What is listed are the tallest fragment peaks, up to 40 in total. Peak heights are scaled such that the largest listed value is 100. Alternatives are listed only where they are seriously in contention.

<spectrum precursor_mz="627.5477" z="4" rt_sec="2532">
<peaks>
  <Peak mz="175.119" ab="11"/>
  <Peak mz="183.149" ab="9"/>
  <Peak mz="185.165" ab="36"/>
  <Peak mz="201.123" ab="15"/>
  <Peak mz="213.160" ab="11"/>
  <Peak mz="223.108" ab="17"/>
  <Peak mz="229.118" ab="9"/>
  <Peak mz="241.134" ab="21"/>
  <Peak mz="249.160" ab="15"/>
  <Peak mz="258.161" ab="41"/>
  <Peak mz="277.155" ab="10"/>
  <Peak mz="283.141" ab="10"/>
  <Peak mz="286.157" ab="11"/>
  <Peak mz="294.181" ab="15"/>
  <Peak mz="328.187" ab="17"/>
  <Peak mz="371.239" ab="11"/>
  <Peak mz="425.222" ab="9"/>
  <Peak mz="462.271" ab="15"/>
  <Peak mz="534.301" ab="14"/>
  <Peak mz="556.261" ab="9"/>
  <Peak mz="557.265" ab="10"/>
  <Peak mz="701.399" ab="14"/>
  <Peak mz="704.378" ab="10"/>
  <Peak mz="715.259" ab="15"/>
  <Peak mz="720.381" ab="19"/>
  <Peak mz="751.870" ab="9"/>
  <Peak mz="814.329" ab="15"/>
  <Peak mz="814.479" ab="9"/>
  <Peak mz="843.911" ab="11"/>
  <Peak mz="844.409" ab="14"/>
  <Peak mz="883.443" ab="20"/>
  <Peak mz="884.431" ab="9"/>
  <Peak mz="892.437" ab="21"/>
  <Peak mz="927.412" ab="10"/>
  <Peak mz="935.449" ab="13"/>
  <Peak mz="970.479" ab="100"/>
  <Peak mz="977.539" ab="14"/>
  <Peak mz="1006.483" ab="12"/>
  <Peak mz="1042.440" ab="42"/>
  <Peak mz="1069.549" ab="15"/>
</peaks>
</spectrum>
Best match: VGSSYETPGQTGLSHALEHMMFK
Confidence in the match: 90%
Chemical formula: C109H167N29O35S2 | Precursor error: -0.2 ppm | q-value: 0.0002 | Order not fixed by the main ion series: V1-T7, G9-H15, L17-H19, F22-K23
Matched peaks:
- y2-17, 277.155
- y2, 294.181
- y3, 425.222
- y4, 556.261
- y15(2+), 843.911
- y15(2+) iso1, 844.409
- y16(2+), 892.437
- y7, 935.449
- y8, 1006.483

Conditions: Digest: trypsin. The measurements were made on Q Exactive.